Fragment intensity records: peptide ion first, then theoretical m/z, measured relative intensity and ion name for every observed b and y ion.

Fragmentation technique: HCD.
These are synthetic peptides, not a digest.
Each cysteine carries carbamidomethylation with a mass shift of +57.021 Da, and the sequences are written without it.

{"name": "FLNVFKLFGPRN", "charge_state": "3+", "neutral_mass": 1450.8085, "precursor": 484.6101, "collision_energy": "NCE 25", "mz_values": [596.335,652.877,261.160,489.780,443.236,590.305,539.314,703.389,375.203,978.552,386.215,416.245,831.484,474.271,749.434,862.519,295.656,621.340], "intensity_values": [100,22,14,14,13,13,12,10,5,4,3,3,3,2,2,2,1,1], "label": ["y10^2","y11^2","b2","y8^2","y4","y5","y9^2","y6","b3","y8","y3","y7^2","y7","b4","b6","b7","y5^2","b5"]}

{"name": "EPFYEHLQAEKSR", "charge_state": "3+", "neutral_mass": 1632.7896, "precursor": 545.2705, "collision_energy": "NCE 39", "mz_values": [718.384,484.767,831.468,590.326,390.246,175.119,519.289,630.820,262.151,704.354,549.289,968.527,1097.570,416.238,295.666,359.696,537.234,1260.633,195.627,227.103,402.172], "intensity_values": [100,94,86,78,53,40,36,33,27,27,25,19,11,10,5,2,2,2,1,1,1], "label": ["y6","y8^2","y7","y5","y3","y1","y4","y10^2","y2","y11^2","y9^2","y8","y9","y7^2","y5^2","y6^2","b4","y10","y3^2","b2","b6^2"]}

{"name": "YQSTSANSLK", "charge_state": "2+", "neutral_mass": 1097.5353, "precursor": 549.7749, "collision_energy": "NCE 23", "mz_values": [807.421,292.129,720.389,468.243,619.341,379.161,935.479,147.113,461.272,347.229], "intensity_values": [100,67,11,8,7,6,3,2,2,1], "label": ["y8","b2","y7","y9^2","y6","b3","y9","y1","y4","y3"]}